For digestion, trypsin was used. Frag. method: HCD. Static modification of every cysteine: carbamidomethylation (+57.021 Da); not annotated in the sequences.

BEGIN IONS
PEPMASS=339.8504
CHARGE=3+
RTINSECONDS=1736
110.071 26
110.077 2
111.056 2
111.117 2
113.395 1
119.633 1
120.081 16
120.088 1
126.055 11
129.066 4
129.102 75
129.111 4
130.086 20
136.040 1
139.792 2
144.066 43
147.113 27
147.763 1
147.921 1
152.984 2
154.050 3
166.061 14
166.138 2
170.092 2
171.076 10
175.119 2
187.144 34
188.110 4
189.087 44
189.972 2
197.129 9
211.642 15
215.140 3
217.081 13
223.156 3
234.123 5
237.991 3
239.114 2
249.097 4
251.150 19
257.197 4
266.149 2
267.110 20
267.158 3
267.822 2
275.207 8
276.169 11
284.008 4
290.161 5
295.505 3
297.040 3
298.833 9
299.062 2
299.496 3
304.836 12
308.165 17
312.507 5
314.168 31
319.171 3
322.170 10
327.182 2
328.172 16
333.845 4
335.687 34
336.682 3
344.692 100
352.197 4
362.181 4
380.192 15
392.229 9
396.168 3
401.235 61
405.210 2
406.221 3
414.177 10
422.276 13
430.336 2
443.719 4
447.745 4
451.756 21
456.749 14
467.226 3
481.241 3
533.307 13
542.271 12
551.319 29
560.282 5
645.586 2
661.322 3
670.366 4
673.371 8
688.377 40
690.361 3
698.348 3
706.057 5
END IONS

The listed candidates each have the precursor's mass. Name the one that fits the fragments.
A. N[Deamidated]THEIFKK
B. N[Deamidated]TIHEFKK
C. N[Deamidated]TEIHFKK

(B)

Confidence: confident, 99%
Annotation: [(147.113, "y1 +K"), (275.207, "y2 +K"), (422.276, "y3 +F"), (211.642, "y3++"), (551.319, "y4 +E"), (688.377, "y5 +H"), (344.692, "y5++"), (401.235, "y6++ +I"), (451.756, "y7++ +T"), (217.081, "b2 +N[Deamidated]T"), (467.226, "b4 +IH"), (129.102, "y1-H2O"), (130.086, "y1-NH3"), (257.197, "y2-H2O"), (533.307, "y4-H2O"), (267.158, "y4-H2O++"), (670.366, "y5-H2O"), (335.687, "y5-H2O++"), (392.229, "y6-H2O++"), (189.087, "a2"), (333.845, "p-H2O+++"), (187.144, "int(TI-CO)"), (197.129, "int(TI-H2O)"), (215.140, "int(TI)"), (223.156, "int(IH-CO)"), (239.114, "int(HE-CO)"), (249.097, "int(HE-H2O)"), (251.150, "int(IH)"), (267.110, "int(HE)"), (276.169, "int(FK)"), (352.197, "int(TIH)"), (362.181, "int(IHE-H2O)"), (380.192, "int(IHE)"), (396.168, "int(HEF-H2O)"), (405.210, "int(EFK)"), (414.177, "int(HEF)"), (481.241, "int(TIHE)"), (542.271, "int(HEFK)"), (110.071, "imm(H)"), (120.081, "imm(F)")]